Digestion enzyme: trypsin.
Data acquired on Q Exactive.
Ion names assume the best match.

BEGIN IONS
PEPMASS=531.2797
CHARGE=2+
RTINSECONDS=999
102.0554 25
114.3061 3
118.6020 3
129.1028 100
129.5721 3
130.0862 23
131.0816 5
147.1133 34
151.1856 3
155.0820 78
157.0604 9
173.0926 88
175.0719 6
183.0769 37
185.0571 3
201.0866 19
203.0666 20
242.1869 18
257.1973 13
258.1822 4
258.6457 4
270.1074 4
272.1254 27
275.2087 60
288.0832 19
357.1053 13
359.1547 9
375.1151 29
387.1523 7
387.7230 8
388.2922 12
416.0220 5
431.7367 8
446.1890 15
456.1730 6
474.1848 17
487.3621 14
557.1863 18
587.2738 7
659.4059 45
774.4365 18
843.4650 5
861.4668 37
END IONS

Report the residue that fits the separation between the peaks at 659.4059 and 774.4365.
For a gap of 115.0306, the match is aspartate (D), with residue mass 115.0269.

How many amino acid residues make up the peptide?
Residues: 10.

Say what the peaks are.
147.1133: y1 +K | 275.2087: y2 +K | 388.2922: y3 +I | 487.3621: y4 +V | 659.4059: y6 +GD | 774.4365: y7 +D | 387.7230: y7++ | 861.4668: y8 +S | 201.0866: b2 +EA | 129.1028: y1-H2O | 130.0862: y1-NH3 | 257.1973: y2-H2O | 258.1822: y2-NH3 | 843.4650: y8-H2O | 183.0769: b2-H2O | 270.1074: b3-H2O | 557.1863: b6-H2O | 102.0554: a1 | 173.0926: a2 | 175.0719: int SD-CO | 185.0571: int SD-H2O | 203.0666: int SD | 242.1869: int IK | 272.1254: int GDV | 288.0832: int DGD | 375.1151: int SDGD | 387.1523: int DGDV

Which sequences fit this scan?
EASDGDVIKK - very high, 99%

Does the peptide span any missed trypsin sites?
The count is 1, after K9.

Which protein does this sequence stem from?
Protein-glutamate methylesterase/protein-glutamine glutaminase (cheB, A0A0B7GRT4, Treponema phagedenis), residues 244 to 253.

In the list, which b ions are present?
b2.